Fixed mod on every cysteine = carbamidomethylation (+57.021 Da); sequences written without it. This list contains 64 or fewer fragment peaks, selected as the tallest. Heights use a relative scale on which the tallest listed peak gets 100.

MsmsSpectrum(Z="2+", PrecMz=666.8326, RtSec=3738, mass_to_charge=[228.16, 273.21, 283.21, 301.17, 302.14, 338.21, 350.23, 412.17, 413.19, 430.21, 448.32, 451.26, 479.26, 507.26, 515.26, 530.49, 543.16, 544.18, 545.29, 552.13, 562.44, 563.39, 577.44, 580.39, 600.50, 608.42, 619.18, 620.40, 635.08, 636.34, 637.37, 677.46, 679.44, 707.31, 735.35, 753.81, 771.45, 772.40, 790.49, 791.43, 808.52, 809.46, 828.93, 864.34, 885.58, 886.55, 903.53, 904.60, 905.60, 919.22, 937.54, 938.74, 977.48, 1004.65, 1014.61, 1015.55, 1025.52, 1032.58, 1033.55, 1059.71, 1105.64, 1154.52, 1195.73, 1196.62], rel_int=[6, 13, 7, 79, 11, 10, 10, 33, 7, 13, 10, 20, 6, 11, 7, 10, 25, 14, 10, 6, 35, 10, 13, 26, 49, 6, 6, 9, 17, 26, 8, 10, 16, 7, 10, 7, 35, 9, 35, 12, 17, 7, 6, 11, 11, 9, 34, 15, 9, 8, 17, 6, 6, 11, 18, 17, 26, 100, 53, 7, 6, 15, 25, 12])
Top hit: HYEIIDNFPGK, very strong
Mods: none | Molecular formula: C62H89N15O18 | Error: -0.3 ppm | Bonds covered: 7 of 10 | Protein's organism: Mesomycoplasma hyopneumoniae | Measured neutral mass: 1331.651 Da
Peak labels: 273.21 (a2+), 301.17 (b2+ or y3+), 412.17 (b3-H2O+), 430.21 (b3+), 448.32 (y4+), 515.26 (a4+), 562.44 (y5+), 563.39 (y5+ M+1), 677.46 (y6+), 771.45 (b6+), 790.49 (y7+), 791.43 (y7+ M+1), 885.58 (y8-H2O+ or b7+), 903.53 (y8+), 904.60 (y8+ M+1), 1014.61 (y9-H2O+ or b8-H2O+), 1032.58 (y9+), 1033.55 (y9+ M+1), 1195.73 (y10+), 1196.62 (y10+ M+1)

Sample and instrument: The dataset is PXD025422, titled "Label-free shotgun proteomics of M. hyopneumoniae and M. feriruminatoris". The study's record names Mesomycoplasma hyopneumoniae 232 and Mycoplasma feriruminatoris. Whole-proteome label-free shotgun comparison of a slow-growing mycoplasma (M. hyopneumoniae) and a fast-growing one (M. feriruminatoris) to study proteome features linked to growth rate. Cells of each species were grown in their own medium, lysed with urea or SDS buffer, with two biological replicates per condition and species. The sample: strain: 232; material: cells; medium: Hayflick medium without glucose with 0.5% sodium pyruvate; time: 48 h growth. Digestion of the proteins employed trypsin. Mass spectrometer: LTQ Orbitrap Velos. Fragmentation method: CID. MS2 resolution: low (0.5 m/z tolerance).